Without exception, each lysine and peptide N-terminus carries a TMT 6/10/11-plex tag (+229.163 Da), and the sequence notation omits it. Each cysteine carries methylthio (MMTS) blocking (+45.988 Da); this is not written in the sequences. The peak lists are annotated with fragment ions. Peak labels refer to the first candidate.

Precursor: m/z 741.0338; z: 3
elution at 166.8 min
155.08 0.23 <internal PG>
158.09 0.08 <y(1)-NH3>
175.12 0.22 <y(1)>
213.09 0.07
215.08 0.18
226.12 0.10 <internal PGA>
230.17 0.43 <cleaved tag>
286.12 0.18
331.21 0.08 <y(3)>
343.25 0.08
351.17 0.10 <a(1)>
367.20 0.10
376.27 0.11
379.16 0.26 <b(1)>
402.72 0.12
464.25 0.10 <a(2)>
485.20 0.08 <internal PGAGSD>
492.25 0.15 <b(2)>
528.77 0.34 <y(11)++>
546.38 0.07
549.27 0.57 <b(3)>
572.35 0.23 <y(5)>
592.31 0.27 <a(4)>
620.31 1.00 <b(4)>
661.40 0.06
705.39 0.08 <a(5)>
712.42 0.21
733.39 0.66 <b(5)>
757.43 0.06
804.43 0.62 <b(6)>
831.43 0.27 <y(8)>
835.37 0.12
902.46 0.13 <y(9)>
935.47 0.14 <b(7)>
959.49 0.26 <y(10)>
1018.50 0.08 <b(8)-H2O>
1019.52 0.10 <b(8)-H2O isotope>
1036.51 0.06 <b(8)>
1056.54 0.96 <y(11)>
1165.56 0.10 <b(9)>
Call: CIGAIAMTEPGAGSDLQGVR (0.99)
Intensity explained: 85%
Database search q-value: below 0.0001
Observed mass: 2220.080 Da

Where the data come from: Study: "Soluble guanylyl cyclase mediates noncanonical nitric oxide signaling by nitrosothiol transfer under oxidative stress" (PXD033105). The study covers Mus musculus and Rattus norvegicus. Digest: trypsin. The measurements were made on Q Exactive HF.